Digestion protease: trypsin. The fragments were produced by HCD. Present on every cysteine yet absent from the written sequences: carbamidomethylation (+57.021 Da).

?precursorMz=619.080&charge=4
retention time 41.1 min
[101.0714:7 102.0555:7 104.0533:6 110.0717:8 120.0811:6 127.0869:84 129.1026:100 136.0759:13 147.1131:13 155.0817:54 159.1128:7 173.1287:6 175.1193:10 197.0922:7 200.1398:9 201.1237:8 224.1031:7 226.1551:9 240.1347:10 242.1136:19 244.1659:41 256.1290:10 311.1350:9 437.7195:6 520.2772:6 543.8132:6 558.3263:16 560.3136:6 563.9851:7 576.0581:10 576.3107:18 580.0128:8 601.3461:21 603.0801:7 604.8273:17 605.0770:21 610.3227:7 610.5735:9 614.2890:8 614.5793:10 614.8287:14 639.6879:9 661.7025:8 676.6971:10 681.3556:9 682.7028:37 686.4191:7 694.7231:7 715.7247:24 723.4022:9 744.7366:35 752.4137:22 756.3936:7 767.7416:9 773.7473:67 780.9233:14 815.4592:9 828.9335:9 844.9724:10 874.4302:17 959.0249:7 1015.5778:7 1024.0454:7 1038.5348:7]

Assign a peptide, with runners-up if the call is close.
GPSSVEDIKAKM(+15.99)QASIEKGGSLPK - confident

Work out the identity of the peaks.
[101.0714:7[imm Q] 102.0555:7[imm E] 104.0533:6[imm M] 110.0717:8[?] 120.0811:6[?] 127.0869:84[a2] 129.1026:100[y1-H2O] 136.0759:13[?] 147.1131:13[y1] 155.0817:54[b2] 159.1128:7[?] 173.1287:6[int SI-CO] 175.1193:10[?] 197.0922:7[?] 200.1398:9[int KA] 201.1237:8[int SI] 224.1031:7[b3-H2O] 226.1551:9[y2-H2O] 240.1347:10[?] 242.1136:19[b3] 244.1659:41[y2] 256.1290:10[?] 311.1350:9[b4-H2O] 437.7195:6[?] 520.2772:6[?] 543.8132:6[y11^2] 558.3263:16[y6] 560.3136:6[?] 563.9851:7[?] 576.0581:10[?] 576.3107:18[?] 580.0128:8[?] 601.3461:21[y17^3] 603.0801:7[precursor-CH4SO^4] 604.8273:17[y23^4] 605.0770:21[y23^4 13C] 610.3227:7[?] 610.5735:9[?] 614.2890:8[?] 614.5793:10[precursor-H2O^4] 614.8287:14[precursor-NH3^4] 639.6879:9[y18^3] 661.7025:8[?] 676.6971:10[?] 681.3556:9[y13^2] 682.7028:37[y19^3] 686.4191:7[y7] 694.7231:7[?] 715.7247:24[y20^3] 723.4022:9[?] 744.7366:35[y21^3] 752.4137:22[?] 756.3936:7[?] 767.7416:9[?] 773.7473:67[y22^3] 780.9233:14[y15^2] 815.4592:9[y8] 828.9335:9[?] 844.9724:10[y16^2] 874.4302:17[?] 959.0249:7[y18^2] 1015.5778:7[y10] 1024.0454:7[?] 1038.5348:7[?]]